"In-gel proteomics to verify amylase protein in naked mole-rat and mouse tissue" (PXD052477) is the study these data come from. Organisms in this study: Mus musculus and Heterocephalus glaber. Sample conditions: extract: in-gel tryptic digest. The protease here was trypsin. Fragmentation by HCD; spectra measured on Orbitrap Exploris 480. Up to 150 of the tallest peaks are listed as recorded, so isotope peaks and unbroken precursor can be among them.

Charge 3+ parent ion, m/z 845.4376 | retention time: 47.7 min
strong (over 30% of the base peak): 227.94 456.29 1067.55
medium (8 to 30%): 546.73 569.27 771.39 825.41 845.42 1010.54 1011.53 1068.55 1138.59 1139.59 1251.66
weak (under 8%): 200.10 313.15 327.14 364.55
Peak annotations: 456.29 is y4 | 771.39 is y7 | 1010.54 is y10 | 1067.55 is y11 | 1138.59 is y12 | 1251.66 is y13 | 313.15 is b3 | 569.27 is b5 | 825.41 is y8-NH3 | 200.10 is int(AQ) | 1068.55 is y11 isotope | 1139.59 is y12 isotope
Sequences that fit: {"(+42.01)-AAQQQSLEGVTQLAGPAAEADPLAR": 0.90}
Modifications: acetylation on the N-terminus
Chemical formula: C107H176N32O39
Calculated mass: 2533.2772 Da
Source protein: E3 ubiquitin-protein ligase RNF114 (Rnf114, G5AZ06)
Species: Heterocephalus glaber
Observed mass: 2533.291 Da